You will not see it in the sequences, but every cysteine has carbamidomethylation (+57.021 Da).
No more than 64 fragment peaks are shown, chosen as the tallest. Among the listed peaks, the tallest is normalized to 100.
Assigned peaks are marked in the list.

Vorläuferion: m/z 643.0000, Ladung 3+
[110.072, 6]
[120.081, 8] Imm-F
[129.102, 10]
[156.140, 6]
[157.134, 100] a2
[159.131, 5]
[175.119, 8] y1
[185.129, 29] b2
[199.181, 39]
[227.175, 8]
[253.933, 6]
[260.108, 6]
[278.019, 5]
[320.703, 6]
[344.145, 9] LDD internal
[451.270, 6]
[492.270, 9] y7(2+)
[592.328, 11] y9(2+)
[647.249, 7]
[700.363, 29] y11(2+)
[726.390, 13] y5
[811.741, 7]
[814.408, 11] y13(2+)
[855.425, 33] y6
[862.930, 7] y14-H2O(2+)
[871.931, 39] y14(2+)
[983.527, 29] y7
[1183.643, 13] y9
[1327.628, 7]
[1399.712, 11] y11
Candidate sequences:
* ALDDISESIKELQFYR (0.99)
Mods: none; Calculated mass: 1925.9735 Da; Explained intensity: 74%; Source protein: Oligoribonuclease, mitochondrial (REXO2, Q9Y3B8); Position in protein: 196-211; Residues whose order the peaks leave open: A1-L2, D4-I5, S6-E7, S8-I9, L12-Y15

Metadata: Source organism: Homo sapiens. Conditions of this sample: run type: fraction series; material: kidney cortex biopsy, pooled; fraction: gel slice 19. Cleaved with trypsin. Note that the instrument was Q Exactive HF.